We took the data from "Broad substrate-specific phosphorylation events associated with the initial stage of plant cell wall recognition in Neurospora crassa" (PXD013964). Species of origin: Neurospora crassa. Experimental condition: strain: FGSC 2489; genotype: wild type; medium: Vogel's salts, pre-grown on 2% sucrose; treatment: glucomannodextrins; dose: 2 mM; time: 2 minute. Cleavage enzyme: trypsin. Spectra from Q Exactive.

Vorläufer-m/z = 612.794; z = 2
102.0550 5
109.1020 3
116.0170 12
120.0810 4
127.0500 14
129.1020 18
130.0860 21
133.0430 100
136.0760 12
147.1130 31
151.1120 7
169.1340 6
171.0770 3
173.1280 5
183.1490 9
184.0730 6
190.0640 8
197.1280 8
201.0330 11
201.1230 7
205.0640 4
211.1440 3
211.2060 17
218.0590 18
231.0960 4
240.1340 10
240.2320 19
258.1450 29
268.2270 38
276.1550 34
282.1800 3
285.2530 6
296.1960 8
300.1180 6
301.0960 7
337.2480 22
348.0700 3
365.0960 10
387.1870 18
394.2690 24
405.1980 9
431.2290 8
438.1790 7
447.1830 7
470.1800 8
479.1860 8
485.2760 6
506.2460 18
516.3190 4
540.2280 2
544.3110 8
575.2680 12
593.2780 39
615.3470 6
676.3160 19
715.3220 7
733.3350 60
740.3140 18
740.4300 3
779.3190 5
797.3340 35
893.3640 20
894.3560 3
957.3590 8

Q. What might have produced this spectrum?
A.
1. (+210.20)-GC(+57.02)GM(+15.99)STEEK	high

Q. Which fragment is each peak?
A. 147.1130 is y1, 276.1550 is y2, 405.1980 is y3, 506.2460 is y4, 593.2780 is y5, 740.3140 is y6, 797.3340 is y7, 957.3590 is y8, 479.1860 is y8(2+), 268.2270 is b1, 485.2760 is b3, 129.1020 is y1-H2O, 130.0860 is y1-NH3, 258.1450 is y2-H2O, 387.1870 is y3-H2O, 575.2680 is y5-H2O, 676.3160 is y6-CH4SO, 733.3350 is y7-CH4SO, 779.3190 is y7-H2O, 893.3640 is y8-CH4SO, 470.1800 is y8-H2O(2+), 240.2320 is a1, 365.0960 is internal C(+57.02)GM(+15.99), 102.0550 is Imm-E, 133.0430 is Imm-C(cam)